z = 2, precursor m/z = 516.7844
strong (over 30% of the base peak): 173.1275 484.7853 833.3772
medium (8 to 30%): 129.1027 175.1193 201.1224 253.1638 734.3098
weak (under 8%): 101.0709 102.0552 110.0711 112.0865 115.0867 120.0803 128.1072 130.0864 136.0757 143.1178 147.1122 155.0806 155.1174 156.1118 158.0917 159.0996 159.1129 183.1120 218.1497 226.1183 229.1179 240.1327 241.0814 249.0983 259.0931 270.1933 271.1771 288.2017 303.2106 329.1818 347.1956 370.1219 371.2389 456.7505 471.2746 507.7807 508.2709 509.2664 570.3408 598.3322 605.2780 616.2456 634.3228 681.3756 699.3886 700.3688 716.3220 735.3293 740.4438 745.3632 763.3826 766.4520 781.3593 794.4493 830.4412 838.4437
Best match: IREGAAM[+15.9949]IR
How sure: 90%
Mods: oxidation on M7 | Chemical formula: C42H77N15O13S | Share of listed intensity explained: 39% | Cleavages seen: 5 of 8 | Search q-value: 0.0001 | Neutral mass: 1031.554 Da | Order not shown by the fragments: I1-R2, G4-A6
Peak annotations: precursor-CH4SO²⁺ 484.7853, y1 175.1193, b2-NH3 253.1638, y7 763.3826, b6 598.3322, a6 570.3408, y1-NH3 158.0917, b7 745.3632, E immonium 102.0552, precursor-NH3²⁺ 508.2709, y2 288.2017, precursor-H2O²⁺ 507.7807, y2-NH3 271.1771, b2 270.1933, R-NH3 immonium 112.0865, b8-CH4SO 794.4493, y6 634.3228, a3 371.2389

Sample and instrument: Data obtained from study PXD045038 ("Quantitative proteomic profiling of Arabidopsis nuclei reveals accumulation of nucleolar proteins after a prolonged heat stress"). Source organism: Arabidopsis thaliana. Conditions of this sample: strain: Col-0; material: seedling nuclei; time: 15-day-old seedlings; medium: MS medium with 1% sucrose; extract: nuclear protein extract. The peptides result from digestion with trypsin. Instrument: Q Exactive Plus.